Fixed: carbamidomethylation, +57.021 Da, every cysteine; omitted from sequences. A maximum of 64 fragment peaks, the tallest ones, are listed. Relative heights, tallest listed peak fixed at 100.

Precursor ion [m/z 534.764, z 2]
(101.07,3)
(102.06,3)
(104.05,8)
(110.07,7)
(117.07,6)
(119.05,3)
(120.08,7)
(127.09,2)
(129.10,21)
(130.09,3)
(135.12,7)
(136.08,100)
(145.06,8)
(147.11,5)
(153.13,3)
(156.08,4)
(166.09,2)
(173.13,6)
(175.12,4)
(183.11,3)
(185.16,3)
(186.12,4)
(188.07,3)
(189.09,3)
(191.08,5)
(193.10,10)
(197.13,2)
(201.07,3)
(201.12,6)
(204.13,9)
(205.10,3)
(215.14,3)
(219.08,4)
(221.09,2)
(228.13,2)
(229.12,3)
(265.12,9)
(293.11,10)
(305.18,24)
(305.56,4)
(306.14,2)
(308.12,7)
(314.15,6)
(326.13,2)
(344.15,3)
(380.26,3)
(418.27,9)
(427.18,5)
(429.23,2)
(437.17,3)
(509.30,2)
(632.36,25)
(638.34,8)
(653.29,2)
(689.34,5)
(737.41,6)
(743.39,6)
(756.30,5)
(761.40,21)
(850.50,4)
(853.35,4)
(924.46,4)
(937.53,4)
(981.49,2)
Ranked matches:
  SGYEVDITGK (prob. 0.99)
Molecular formula: C46H73N11O18
Theoretical neutral mass: 1067.5135 Da
Intensity explained: 68%
Cleavages seen: 8 of 9
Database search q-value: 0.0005
Termini: one end was not made by the enzyme
Stretches of unproven order: V5-D6
Annotation: immonium E at 102.06, a2 at 117.07, y1-H2O at 129.10, y1-NH3 at 130.09, immonium Y at 136.08, b2 at 145.06, y1 at 147.11, y2-H2O at 186.12, int(GY-CO) at 193.10, int(IT-H2O) at 197.13, int(EV-CO) at 201.12, y2 at 204.13, int(IT) at 215.14, int(GY) at 221.09, int(EV) at 229.12, int(YE-CO) at 265.12, int(YE) at 293.11, y3 at 305.18, b3 at 308.12, int(EVD-H2O) at 326.13, int(EVD) at 344.15, y4 at 418.27, int(VDIT) at 429.23, b4 at 437.17, y6 at 632.36, y7-H2O at 743.39, y7 at 761.40, y8 at 924.46, y9 at 981.49

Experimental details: The specimen is from Mus musculus. Sample details: treatment: pulsed SILAC heavy lysine diet. The proteins were cleaved with trypsin. Fragment ions were generated by HCD.